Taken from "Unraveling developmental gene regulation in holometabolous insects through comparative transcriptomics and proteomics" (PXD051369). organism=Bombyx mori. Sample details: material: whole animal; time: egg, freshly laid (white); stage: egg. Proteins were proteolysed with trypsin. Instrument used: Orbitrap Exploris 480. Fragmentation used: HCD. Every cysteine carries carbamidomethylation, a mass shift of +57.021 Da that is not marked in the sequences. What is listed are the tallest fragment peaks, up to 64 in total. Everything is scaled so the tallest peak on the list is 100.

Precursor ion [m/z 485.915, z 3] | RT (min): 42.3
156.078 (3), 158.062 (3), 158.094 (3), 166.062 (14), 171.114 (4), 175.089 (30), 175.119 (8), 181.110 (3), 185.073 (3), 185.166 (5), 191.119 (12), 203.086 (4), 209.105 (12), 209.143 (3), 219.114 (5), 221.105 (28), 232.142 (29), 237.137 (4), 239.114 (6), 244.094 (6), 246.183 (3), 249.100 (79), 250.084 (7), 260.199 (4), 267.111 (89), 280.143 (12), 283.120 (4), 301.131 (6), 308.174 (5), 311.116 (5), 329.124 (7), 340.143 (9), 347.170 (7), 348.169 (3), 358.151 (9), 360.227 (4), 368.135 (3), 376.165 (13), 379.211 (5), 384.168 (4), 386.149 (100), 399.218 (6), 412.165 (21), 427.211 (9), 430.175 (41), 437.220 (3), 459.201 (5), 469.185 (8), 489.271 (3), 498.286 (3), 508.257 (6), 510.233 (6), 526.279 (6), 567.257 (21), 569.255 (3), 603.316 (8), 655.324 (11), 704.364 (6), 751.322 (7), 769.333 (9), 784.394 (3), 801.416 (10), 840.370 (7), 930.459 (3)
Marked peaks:
* 246.183 = y2
* 360.227 = y3
* 489.271 = y4
* 603.316 = y5
* 704.364 = y6
* 801.416 = y7
* 930.459 = y8
* 219.114 = b2
* 427.211 = b4
* 526.279 = b5
* 655.324 = b6
* 784.394 = y7-NH3
* 191.119 = a2
* 399.218 = a4
* 498.286 = a5
Peptide: FAAHVEPTNENVK - 0.90
PTMs: none
Calculated monoisotopic mass: 1454.7154 Da
Explained intensity: 12%
Backbone bonds with an ion: 9 of 12
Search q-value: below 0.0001
Measured neutral mass: 1454.723 Da